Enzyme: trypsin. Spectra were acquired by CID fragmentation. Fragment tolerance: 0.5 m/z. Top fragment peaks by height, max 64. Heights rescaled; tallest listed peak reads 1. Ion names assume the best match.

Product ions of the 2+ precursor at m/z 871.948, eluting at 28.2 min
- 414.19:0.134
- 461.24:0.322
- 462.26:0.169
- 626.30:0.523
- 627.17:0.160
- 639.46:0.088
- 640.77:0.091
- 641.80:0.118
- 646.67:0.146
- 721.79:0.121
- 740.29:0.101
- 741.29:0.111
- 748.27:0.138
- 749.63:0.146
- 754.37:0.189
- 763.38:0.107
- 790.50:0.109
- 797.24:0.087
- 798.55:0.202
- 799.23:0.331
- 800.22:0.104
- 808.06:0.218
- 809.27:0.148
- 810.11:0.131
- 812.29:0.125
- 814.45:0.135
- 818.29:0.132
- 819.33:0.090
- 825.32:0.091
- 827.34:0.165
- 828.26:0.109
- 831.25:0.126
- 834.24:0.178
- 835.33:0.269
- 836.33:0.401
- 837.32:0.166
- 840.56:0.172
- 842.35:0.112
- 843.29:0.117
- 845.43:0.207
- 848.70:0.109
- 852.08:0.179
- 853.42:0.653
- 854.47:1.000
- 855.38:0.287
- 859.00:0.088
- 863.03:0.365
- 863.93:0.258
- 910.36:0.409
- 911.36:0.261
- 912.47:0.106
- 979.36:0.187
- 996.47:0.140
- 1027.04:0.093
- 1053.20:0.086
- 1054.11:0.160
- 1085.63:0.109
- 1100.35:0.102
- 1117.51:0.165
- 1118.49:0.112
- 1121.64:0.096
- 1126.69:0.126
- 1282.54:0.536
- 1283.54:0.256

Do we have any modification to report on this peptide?
No, none to report.

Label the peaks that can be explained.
[(461.24, "y(4)"), (748.27, "y(7) +TAD"), (1117.51, "y(10) +QLQ"), (414.19, "b(3) +RKE"), (626.30, "b(5) +PD"), (754.37, "b(6) +Q"), (1282.54, "b(11)"), (799.23, "b(14) 2+ +GWA"), (863.03, "parent-H2O 2+"), (627.17, "b(5) iso1"), (1118.49, "y(10) iso1"), (1283.54, "b(11) iso1")]

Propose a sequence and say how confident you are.
RKEPDQLQTADGWAK
Confidence: near certain
Also possible: none in contention